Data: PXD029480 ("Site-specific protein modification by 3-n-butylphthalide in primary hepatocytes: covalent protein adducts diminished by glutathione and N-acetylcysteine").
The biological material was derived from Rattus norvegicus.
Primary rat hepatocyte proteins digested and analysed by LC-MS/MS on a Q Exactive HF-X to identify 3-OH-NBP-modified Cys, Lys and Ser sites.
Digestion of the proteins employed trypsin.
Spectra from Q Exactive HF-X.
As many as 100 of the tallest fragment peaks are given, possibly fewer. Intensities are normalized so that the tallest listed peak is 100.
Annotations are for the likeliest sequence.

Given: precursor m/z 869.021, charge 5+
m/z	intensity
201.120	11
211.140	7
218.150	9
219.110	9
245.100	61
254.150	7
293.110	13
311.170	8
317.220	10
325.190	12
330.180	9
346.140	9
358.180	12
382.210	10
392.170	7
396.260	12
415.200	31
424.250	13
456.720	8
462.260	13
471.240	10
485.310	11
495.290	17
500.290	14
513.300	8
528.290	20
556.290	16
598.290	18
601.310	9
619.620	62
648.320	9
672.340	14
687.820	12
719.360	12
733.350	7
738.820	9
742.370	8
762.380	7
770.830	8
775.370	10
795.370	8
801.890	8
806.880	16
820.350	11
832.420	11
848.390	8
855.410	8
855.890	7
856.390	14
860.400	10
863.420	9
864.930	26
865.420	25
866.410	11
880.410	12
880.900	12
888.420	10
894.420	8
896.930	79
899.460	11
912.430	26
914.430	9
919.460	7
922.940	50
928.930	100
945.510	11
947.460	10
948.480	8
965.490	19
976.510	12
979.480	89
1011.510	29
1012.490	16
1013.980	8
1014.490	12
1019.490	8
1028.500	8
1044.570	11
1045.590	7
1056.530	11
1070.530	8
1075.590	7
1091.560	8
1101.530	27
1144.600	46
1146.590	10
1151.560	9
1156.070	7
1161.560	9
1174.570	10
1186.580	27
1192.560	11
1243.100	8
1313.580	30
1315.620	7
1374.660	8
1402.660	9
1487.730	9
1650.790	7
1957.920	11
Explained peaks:
y2 +AK	218.150
y3 +V	317.220
y5 +HM(+15.99)	601.310
y6 +A	672.340
y8 +NI	899.460
y9 +D	1014.490
y10 +H	1151.560
y13 2+ +GEQ	733.350
y14 2+ +F	806.880
y15 2+ +M(+15.99)	880.410
y16 2+ +P	928.930
y16 3+	619.620
y18 2+ +GI	1013.980
y29 2+	1650.790
b2 +AF	219.110
b5 +VTH	556.290
b23 2+	1186.580
b24 2+ +I	1243.100
y2-NH3	201.120
y16-CH4SO 2+	896.930
b13-H2O	1315.620
a5	528.290
precursor-H2O 5+	865.420
IPM(+15.99) internal	358.180
GIPM(+15.99) internal	415.200
Leading candidate: AFVTHSGANGVYEAIYHGIPMVGIPM(+15.99)FGEQHDNIAHM(+15.99)VAK, 90%
Modified residues: oxidation on M26 and oxidation on M37; Calculated mass: 4340.0605 Da; Share of listed intensity explained: 34%; From protein: UDP-glucuronosyltransferase 2B17 (Ugt2b17, P08542); Protein positions: 371-410; Organism: Rattus norvegicus; Neutral mass: 4340.069 Da